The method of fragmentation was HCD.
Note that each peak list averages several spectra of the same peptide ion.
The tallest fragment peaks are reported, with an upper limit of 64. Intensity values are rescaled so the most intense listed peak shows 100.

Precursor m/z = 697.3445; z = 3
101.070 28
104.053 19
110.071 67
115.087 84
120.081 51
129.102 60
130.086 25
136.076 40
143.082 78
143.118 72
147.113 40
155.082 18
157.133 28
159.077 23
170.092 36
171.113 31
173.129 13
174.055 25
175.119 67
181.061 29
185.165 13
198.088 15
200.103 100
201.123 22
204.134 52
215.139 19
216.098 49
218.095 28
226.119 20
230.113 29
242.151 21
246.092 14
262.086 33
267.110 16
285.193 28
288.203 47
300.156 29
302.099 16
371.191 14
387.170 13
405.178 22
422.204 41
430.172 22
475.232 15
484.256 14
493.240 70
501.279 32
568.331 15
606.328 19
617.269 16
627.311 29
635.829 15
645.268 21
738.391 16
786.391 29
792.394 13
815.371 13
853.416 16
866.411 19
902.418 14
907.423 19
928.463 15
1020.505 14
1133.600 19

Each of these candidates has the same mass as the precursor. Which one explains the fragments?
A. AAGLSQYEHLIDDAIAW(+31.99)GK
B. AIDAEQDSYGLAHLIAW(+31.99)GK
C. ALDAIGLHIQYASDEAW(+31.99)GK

Chosen: A (AAGLSQYEHLIDDAIAW(+31.99)GK). How many b and y ions does each candidate match? 12 for A, 7 for B and 6 for C.

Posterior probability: 99%
Marked peaks:
101.070  imm Q
110.071  imm H
115.087  a2
129.102  y1-H2O
130.086  y1-NH3
136.076  imm Y
143.082  b2
147.113  y1
200.103  b3
204.134  y2
242.151  internal AGL
300.156  internal DAI
302.099  internal DDA
371.191  internal DAIA
405.178  y3-NH3
422.204  y3
430.172  internal YEH
475.232  y4-H2O
493.240  y4
606.328  y5
627.311  y11-NH3²⁺
635.829  y11²⁺
792.394  y7
907.423  y8
1020.505  y9
1133.600  y10